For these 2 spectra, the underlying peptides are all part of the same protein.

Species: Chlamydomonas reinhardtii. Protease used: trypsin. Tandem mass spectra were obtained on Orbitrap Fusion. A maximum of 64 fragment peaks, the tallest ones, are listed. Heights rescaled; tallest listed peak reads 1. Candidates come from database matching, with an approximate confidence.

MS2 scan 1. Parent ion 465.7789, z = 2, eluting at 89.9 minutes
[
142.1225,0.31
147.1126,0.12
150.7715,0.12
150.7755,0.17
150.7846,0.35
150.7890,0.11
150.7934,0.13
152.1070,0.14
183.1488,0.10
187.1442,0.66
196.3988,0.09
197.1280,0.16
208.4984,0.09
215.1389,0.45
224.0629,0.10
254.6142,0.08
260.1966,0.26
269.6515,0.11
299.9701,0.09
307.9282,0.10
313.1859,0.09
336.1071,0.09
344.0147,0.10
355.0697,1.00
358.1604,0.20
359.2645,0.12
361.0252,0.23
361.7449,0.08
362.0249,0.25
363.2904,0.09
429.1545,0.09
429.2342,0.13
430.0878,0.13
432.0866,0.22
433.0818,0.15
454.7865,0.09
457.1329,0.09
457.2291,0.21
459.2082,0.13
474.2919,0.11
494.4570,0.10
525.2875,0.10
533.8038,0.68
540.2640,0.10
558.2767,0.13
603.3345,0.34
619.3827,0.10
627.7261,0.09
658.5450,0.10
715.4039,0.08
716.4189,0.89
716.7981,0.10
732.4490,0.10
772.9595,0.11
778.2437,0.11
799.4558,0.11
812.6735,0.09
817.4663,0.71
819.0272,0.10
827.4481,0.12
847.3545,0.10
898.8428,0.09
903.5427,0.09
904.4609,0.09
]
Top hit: LTLEDVIK
ID confidence: almost certain
What each peak is: y1 (147.1126); a2 (187.1442); b2-H2O (197.1280); b2 (215.1389); y2 (260.1966); internal LED (358.1604); y3 (359.2645); internal LEDV (457.2291); internal TLED (459.2082); y4 (474.2919); y5 (603.3345); y6 (716.4189); y7-H2O (799.4558); y7 (817.4663)

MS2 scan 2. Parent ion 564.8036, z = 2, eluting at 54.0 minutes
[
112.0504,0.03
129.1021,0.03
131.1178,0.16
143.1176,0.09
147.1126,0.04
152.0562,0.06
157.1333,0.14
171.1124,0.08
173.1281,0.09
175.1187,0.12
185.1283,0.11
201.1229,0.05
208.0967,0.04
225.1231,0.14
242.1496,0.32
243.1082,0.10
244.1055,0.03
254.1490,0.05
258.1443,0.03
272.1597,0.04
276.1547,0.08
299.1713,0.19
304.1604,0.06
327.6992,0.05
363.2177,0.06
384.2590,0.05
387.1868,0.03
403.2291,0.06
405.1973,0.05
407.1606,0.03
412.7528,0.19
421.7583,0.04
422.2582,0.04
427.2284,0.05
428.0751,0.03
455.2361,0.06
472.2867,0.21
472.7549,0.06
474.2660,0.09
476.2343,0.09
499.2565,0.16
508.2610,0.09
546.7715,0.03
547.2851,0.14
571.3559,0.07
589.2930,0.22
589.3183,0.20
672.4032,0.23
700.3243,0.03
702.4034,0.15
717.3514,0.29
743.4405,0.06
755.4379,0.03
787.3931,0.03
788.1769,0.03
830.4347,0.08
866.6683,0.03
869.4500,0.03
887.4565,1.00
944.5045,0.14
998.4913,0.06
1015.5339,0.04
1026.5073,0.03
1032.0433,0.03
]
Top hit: LQGLQDAVER
ID confidence: almost certain
What each peak is: internal GL-CO (143.1176); internal GL (171.1124); y1 (175.1187); b2-NH3 (225.1231); b2 (242.1496); b3 (299.1713); y2 (304.1604); y3 (403.2291); internal QGLQ (427.2284); y4 (474.2660); y9-H2O++ (499.2565); y9++ (508.2610); y5 (589.2930); y6-NH3 (700.3243); y6 (717.3514); y7 (830.4347); y8-H2O (869.4500); y8 (887.4565); y9-NH3 (998.4913)

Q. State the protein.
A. SAM domain-containing protein (CHLRE_16g687966v5, A0A2K3CW66).

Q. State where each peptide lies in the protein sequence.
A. LQGLQDAVER (352-361), LTLEDVIK (799-806).

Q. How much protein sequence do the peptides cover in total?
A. 18 out of 1307 residues (1%).